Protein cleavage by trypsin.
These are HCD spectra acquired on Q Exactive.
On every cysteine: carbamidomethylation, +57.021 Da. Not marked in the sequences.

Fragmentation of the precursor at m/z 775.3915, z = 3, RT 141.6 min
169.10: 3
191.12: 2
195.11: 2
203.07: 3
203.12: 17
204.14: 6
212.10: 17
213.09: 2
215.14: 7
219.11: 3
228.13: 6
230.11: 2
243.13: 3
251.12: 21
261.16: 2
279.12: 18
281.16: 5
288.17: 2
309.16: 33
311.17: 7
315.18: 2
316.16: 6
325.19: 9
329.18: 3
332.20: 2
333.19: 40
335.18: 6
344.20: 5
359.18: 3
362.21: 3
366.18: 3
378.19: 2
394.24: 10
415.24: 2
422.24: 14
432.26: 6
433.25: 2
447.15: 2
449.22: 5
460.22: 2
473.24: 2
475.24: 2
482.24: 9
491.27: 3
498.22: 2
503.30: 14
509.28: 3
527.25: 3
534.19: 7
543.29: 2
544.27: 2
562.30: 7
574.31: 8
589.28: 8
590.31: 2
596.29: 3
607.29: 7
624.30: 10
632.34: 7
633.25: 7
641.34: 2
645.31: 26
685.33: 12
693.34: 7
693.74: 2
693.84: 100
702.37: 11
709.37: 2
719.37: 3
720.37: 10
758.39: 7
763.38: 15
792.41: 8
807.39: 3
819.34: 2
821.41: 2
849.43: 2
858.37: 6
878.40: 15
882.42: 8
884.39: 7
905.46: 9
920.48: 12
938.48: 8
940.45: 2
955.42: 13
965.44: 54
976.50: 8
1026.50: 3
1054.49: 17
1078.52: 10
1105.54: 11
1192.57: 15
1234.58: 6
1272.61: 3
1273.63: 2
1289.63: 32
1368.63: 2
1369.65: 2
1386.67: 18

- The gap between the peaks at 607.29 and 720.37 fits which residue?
  Between the peaks lies a gap of 113.08, matching leucine or isoleucine (L/I), for which the residue mass is 113.08.

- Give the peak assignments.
  y2 333.19, y3 432.26, y4 503.30, y5 632.34, y6 763.38, y7 878.40, y8 965.44, y9 1078.52, y10 1192.57, y11 1289.63, y11^2+ 645.31, y12 1386.67, y12^2+ 693.84, b2 279.12, b3 378.19, b5 607.29, b6 720.37, b8 938.48, y2-H2O 315.18, y2-NH3 316.16, y3-NH3 415.24, y11-NH3 1272.61, y12-NH3 1369.65, y12-NH3^2+ 685.33, b5-H2O 589.28, b6-H2O 702.37, b7-H2O 849.43, b8-H2O 920.48, a2 251.12, internal-AP 169.10, internal-FA-CO 191.12, internal-PP 195.11, internal-SD 203.07, internal-PN 212.10, internal-TI 215.14, internal-FA 219.11, internal-VQ 228.13, internal-QT 230.11, internal-IF 261.16, internal-PPN 309.16, internal-VQT-H2O 311.17, internal-PNI 325.19, internal-VQT 329.18, internal-IFA 332.20, internal-TIF-H2O 344.20, internal-MVQ 359.18, internal-TIF 362.21, internal-PPNI 422.24, internal-DMEA 447.15, internal-MVQT 460.22, internal-PPNISD 624.30

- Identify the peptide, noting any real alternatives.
  FMVQTIFAPPNISDMEAVWK
Estimated confidence: near certain, 99%
Next best: n/a

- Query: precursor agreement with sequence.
  Calc. m/z 775.3866, error +6.3 ppm.